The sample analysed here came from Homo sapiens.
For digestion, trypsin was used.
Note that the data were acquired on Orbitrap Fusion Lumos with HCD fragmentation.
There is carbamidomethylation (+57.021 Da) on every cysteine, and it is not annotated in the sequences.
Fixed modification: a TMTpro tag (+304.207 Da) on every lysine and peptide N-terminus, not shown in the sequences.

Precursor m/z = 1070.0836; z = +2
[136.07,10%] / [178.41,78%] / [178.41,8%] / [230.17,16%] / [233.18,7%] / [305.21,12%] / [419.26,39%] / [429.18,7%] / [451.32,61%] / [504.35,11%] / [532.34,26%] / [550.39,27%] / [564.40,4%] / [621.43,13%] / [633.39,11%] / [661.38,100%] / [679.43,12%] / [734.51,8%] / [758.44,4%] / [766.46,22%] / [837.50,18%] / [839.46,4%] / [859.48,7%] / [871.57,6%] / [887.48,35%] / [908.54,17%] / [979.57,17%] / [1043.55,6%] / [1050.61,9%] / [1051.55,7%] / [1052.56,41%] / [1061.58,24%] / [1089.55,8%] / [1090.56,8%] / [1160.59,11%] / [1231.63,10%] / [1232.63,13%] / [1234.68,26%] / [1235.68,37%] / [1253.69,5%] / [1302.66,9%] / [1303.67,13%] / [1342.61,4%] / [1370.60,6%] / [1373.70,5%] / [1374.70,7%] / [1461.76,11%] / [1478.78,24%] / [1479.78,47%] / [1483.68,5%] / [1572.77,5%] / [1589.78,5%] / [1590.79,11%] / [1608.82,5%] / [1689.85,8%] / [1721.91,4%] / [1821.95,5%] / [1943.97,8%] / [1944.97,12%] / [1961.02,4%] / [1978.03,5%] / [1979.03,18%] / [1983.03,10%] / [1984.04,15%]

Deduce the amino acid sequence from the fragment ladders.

Precursor m/z 1070.0836 at 2+ works out to 2138.153 Da neutral mass.

y series, C-terminal residue first, counted from water plus a proton (19.018):
y1 451.32: +432.30 = K(+304.21)
y2 550.39: +99.07 = V
y3 679.43: +129.04 = E
y4 766.46: +87.03 = S
y5 837.50: +71.04 = A
y6 908.54: +71.04 = A
y7 979.57: +71.03 = A
y8 1050.61: +71.04 = A
y(n) 1478.78: +428.17 = a gap (residues unknown)
From the last y ion to the whole peptide (MH+): 660.38 = a gap (residues unknown)

b ions: N-terminus first, starting mass one proton (1.007):
b1 419.26: +418.25 = N with the terminal +304.21
b2 532.34: +113.08 = L/I
b3 661.38: +129.04 = E
b4 758.44: +97.06 = P
b5 887.48: +129.04 = E
b(n) 1089.55: +202.07 = a gap that fits A + M, or D + S (order open)
b(n) 1160.59: +71.04 = A
b(n) 1231.63: +71.04 = A
b(n) 1302.66: +71.03 = A
b(n) 1373.70: +71.04 = A
b(n) 1589.78: +216.08 = a gap that fits D + T, or E + S (order open)
The whole peptide (MH+ - H2O) lies 531.37 above the last b ion, matching a gap that fits K(+304.21) + V (order open)

From these steps alone: NLEPE<gap 202.07>AAAASEVK. Leu and Ile weigh the same, so both are written L.

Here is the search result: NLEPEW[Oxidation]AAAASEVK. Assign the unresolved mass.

The gap of 202.07 is W[Oxidation], calculated 202.074.
Whole peptide: calculated 2138.150 Da, measured 2138.153.

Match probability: 90%
Ions assigned:
| m/z | ion |
|---|---|
| 661.38 | b3 |
| 451.32 | y1 |
| 419.26 | b1 |
| 1235.68 | y9-H2O+i |
| 887.48 | b5 |
| 550.39 | y2 |
| 532.34 | b2 |
| 1234.68 | y9-H2O |
| 1061.58 | prec-NH3²⁺ |
| 1478.78 | y11 |
| 766.46 | y4 |
| 837.50 | y5 |
| 908.54 | y6 |
| 979.57 | y7 |
| 1232.63 | b8+i |
| 1303.67 | b9+i |
| 305.21 | tag ion |
| 679.43 | y3 |
| 1461.76 | y11-NH3 |
| 504.35 | a2 |
| 1590.79 | y12-NH3 |
| 633.39 | a3 |
| 1160.59 | b7 |
| 1231.63 | b8 |
| 1050.61 | y8 |
| 1302.66 | b9 |
| 1090.56 | b6+i |
| 1089.55 | b6 |
| 1374.70 | b10+i |
| 429.18 | PEW[Oxidation] internal |
| 859.48 | a5 |
| 1373.70 | b10 |
| 1589.78 | b12 |
| 758.44 | b4 |